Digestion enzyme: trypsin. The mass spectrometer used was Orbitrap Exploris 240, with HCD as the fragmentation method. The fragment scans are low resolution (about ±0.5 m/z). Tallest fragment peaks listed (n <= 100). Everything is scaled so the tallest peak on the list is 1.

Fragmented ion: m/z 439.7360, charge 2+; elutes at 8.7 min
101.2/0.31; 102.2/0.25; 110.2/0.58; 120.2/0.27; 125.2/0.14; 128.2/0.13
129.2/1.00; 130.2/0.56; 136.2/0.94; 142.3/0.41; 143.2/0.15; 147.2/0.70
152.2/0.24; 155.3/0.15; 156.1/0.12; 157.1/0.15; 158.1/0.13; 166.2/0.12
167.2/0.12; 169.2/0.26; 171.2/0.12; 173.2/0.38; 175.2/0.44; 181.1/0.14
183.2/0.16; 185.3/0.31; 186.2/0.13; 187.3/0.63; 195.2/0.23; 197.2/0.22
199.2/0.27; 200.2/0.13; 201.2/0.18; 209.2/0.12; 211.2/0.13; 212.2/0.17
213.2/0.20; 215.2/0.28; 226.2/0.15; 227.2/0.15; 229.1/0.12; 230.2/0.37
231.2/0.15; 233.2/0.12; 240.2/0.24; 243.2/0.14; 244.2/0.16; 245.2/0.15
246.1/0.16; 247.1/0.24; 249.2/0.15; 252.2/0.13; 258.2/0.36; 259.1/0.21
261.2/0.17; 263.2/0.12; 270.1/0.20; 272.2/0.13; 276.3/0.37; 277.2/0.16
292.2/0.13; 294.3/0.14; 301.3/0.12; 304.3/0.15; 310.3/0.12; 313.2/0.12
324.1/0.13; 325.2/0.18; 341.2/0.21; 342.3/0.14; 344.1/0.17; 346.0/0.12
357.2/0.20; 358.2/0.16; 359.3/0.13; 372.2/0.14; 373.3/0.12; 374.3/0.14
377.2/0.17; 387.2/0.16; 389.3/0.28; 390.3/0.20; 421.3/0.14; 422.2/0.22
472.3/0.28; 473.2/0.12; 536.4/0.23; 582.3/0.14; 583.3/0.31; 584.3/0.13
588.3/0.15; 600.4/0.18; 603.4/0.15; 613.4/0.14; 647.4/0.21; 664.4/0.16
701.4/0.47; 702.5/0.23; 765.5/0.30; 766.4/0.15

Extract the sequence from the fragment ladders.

For the precursor at m/z 439.7360 in charge state 2+, the neutral mass is 877.457 Da.

We read the y series from the C-terminus, starting from water plus a proton (19.018):
y1 147.2: +128.2 = K/Q
y2 276.3: +129.1 = E
y3 389.3: +113.0 = L/I
y4 536.4: +147.1 = a mass that would fit F, or M(+15.99)
y5 664.4: +128.0 = K/Q
y6 765.5: +101.1 = T
What remains between the final y ion and the whole peptide (MH+)? 113.0 = L/I

Take a proton (1.007) as the start and read the b series from the N-terminus:
b2 215.2: +214.2 = possibly D + V, or L/I + T (order not shown)
b? 603.4: +388.2 = a stretch that the mass alone does not identify
Gap from the last b ion to MH+ - H2O: 257.1 = possibly A + W, or E + K/Q, or R + T (order not shown)

From these steps alone: LT(K/Q)[gap 147.1]LE(K/Q). Read L as L or I.

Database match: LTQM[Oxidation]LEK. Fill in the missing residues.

147.1: M[Oxidation], 147.035 by calculation
Calculated mass 877.458 Da; observed 877.457 Da.

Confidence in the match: very high
Fragment ions: 129.2: y1-H2O; 147.2: y1; 187.3: a2; 276.3: y2; 765.5: y6; 389.3: y3; 472.3: b4-H2O; 215.2: b2; 536.4: y4; 197.2: b2-H2O; 325.2: b3-H2O; 664.4: y5; 603.4: b5; 766.4: y6 13C; 473.2: b4-H2O 13C